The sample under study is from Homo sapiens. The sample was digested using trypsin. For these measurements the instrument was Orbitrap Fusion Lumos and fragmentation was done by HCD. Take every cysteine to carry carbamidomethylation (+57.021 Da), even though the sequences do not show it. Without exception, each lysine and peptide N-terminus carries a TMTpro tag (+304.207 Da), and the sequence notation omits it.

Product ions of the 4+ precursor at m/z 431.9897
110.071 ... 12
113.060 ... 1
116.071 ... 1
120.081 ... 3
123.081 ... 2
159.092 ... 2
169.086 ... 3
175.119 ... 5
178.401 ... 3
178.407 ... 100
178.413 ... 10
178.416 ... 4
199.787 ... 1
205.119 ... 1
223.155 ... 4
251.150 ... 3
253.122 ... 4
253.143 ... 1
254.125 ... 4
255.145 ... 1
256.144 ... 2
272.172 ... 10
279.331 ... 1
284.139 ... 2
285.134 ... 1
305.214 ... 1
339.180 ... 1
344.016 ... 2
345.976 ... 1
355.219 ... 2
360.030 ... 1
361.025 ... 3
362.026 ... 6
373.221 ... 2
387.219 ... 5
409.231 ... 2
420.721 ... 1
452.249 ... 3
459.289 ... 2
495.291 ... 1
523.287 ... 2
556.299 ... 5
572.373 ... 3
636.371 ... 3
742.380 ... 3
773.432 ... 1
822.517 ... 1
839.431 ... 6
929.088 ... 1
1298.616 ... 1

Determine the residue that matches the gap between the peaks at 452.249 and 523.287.
Here the gap is 71.038, a match for alanine (A) with its residue mass of 71.037.

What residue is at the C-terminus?
Arginine (R)

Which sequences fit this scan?
M[Oxidation]ALHLPWFHPR
Confidence: almost certain

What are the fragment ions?
175.12: y1, 272.17: y2, 409.23: y3, 205.12: y3^2+, 556.30: y4, 742.38: y5, 839.43: y6, 452.25: b1, 523.29: b2, 636.37: b3, 773.43: b4, 387.22: b4^2+, 255.15: y2-NH3, 459.29: b2-CH4SO, 572.37: b3-CH4SO, 822.52: b5-CH4SO, 495.29: a2, 110.07: imm H, 120.08: imm F, 159.09: imm W, 305.21: cleaved tag

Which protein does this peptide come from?
CUB domain-containing protein 1 (CDCP1, Q9H5V8), residues 194 to 204.

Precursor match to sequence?
The calculated m/z equals 431.9899; accordingly, the error equals -0.5 ppm.